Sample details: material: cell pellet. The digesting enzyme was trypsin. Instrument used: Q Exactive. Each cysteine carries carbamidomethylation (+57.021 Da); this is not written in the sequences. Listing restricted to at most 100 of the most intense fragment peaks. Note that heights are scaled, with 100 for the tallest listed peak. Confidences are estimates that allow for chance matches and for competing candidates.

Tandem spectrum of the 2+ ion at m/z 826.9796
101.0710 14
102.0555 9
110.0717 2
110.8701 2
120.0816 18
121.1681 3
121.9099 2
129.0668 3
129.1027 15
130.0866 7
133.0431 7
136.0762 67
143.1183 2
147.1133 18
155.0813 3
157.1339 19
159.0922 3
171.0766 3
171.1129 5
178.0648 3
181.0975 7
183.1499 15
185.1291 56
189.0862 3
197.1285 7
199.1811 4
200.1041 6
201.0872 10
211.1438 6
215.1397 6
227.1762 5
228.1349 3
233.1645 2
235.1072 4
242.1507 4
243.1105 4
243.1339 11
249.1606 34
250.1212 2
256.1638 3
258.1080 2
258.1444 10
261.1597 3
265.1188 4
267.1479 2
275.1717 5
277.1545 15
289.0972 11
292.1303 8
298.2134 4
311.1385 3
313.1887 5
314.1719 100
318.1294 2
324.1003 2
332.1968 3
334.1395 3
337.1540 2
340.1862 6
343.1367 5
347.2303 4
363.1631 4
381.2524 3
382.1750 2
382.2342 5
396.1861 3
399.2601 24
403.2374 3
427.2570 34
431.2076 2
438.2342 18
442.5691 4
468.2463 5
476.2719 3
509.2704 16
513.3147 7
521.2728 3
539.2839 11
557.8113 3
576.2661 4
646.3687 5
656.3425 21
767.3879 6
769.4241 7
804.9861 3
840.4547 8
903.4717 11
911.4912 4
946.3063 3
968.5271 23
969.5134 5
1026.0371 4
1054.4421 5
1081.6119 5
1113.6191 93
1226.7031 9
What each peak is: 147.11 y1 | 347.23 y3 | 476.27 y4 | 1113.62 y10 | 1226.70 y11 | 185.13 b2 | 314.17 b3 | 427.26 b4 | 129.10 y1-18 | 130.09 y1-17 | 157.13 a2 | 399.26 a4 | 340.19 internal PIE | 468.25 internal PIEQ | 539.28 internal PIEQA | 101.07 immonium Q | 102.06 immonium E
First choice: LAEIIPIEQAVESLK [99%]
Molecular formula: C75H129N17O24
Neutral mass: 1651.945 Da
Likely also present: IYTSEYCQLNGALGAALFAYQK [z=3] - 275.17 y2 | 277.15 b2 | 438.23 y3 | 509.27 y4 | 656.34 y5 | 769.42 y6 | 968.53 y9 | 1081.61 y10